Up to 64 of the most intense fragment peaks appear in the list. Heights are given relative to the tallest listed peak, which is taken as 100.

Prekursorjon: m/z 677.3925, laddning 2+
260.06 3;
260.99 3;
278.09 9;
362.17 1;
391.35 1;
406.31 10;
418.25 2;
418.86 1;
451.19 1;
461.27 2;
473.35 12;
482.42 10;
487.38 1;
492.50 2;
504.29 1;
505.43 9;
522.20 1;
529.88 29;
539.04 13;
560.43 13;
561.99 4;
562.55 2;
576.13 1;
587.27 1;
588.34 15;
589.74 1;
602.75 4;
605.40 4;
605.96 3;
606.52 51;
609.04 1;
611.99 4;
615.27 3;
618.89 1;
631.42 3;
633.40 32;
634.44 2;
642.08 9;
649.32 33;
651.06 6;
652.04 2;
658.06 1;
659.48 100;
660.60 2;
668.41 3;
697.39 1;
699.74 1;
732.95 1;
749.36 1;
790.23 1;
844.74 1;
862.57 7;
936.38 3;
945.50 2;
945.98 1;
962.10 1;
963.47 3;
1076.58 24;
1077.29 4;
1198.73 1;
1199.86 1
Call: [TMTpro]-LPAYLTIQM
P(correct): 85%
Alternatives: something unlisted (15%)
PTMs: a TMTpro tag on the N-terminus
Calculated monoisotopic mass: 1352.7698 Da
Precursor mass error: +0.4 ppm
Explained intensity: 17%
Bonds covered: 5 of 8
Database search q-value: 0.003
Measured neutral mass: 1352.770 Da
Peptide ends: one end was not made by the enzyme
Stretches of unproven order: P2-Y4, Q8-M9
Ions assigned: y2-H2O = 260.06; y2-NH3 = 260.99; y2 = 278.09; b1 = 418.25; y5-NH3 = 588.34; y5 = 605.40; parent-H2O(2+) = 668.41; b5 = 862.57; y8 = 936.38; b6-H2O = 945.50; b6 = 963.47; b7 = 1076.58

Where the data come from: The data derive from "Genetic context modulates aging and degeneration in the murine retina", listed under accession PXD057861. The biological material was derived from Mus musculus. Conditions of this sample: material: retina; mixed conditions: nine mouse strains at 4, 12 and 18 months, both sexes, plus pooled carrier channel. The proteins were cleaved with trypsin. The instrument was Orbitrap Eclipse, and the fragmentation method was CID. Fragment m/z values are accurate only to about 0.5.